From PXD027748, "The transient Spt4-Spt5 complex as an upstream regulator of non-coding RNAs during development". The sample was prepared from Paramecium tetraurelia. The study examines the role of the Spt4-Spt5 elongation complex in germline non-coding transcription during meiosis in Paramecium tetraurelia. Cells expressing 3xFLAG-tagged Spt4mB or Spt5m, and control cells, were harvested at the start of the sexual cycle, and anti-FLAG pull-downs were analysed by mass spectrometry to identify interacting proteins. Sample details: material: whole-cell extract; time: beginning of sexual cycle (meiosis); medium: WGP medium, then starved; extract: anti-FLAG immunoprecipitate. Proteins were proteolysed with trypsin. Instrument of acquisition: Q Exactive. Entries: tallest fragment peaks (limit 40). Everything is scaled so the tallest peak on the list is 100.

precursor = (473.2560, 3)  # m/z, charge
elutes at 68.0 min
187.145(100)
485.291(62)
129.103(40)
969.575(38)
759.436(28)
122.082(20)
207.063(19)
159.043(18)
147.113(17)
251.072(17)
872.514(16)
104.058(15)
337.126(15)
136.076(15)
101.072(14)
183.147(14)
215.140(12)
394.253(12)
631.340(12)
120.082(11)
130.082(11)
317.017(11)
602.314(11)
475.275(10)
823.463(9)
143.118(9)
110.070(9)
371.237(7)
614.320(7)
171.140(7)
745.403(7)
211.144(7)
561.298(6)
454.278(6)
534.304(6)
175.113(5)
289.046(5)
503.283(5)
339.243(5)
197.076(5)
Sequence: TLCMPLKQDQLK - 0.99
Calculated monoisotopic mass: 1416.7469 Da | Mass error: -0.5 ppm | Share of listed intensity explained: 57% | Source protein: proline--tRNA ligase (GSPATT00000999001, A0CKG8) | Protein positions: 665-676 | Species: Paramecium tetraurelia | Observed mass: 1416.746 Da | Residues the ladder does not order: T1-L2, C3-M4, D9-L11
Matched peaks: 147.11 -> y(1); 503.28 -> y(4); 631.34 -> y(5); 759.44 -> y(6); 872.51 -> y(7); 969.58 -> y(8); 485.29 -> y(8)^2; 602.31 -> y(10)^2; 215.14 -> b(2); 129.10 -> y(1)-18; 614.32 -> y(5)-17; 187.15 -> a(2); 211.14 -> int(PL); 101.07 -> imm(Q)